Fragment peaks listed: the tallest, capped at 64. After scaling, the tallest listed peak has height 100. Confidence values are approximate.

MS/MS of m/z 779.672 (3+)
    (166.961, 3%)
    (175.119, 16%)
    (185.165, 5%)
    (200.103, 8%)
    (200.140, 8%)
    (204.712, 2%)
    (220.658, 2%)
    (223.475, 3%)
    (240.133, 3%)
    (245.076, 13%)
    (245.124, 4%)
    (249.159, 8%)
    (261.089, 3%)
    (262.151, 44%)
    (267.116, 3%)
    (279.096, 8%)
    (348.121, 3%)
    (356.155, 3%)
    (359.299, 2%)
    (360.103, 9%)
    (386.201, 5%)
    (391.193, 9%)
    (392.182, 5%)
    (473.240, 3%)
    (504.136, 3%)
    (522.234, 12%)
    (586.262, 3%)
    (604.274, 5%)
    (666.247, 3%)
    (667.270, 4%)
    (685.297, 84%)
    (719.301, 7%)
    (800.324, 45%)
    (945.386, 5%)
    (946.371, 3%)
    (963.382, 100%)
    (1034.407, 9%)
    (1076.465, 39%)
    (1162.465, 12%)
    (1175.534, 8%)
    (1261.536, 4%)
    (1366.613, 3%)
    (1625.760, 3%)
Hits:
1. KQESMDEDAQVLYDYMESR (confidence 0.99)
Monoisotopic mass: 2335.9937 Da; Explained intensity: 69%; Bonds covered: 13 of 18; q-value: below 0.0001; Source protein: S1 domain protein (BG04_2958, A0A0B6ANS3)
Ion assignments: 175.119 [y1] | 262.151 [y2] | 391.193 [y3] | 522.234 [y4] | 685.297 [y5] | 800.324 [y6] | 1076.465 [y8] | 1175.534 [y9] | 386.201 [b3] | 473.240 [b4] | 604.274 [b5] | 719.301 [b6] | 1034.407 [b9] | 1162.465 [b10] | 1261.536 [b11] | 245.124 [y2-NH3] | 240.133 [b2-NH3] | 586.262 [b5-H2O] | 200.103 [int AQ] | 245.076 [int DE] | 261.089 [int ME] | 279.096 [int YD] | 348.121 [int ESM] | 360.103 [int DED] | 392.182 [int LYD]

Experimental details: Sample species: Priestia megaterium NBRC 15308 = ATCC 14581. Sample conditions: strain: NBRC 15308 (ATCC 14581). The sample was digested using trypsin. The instrument in this experiment was Q Exactive.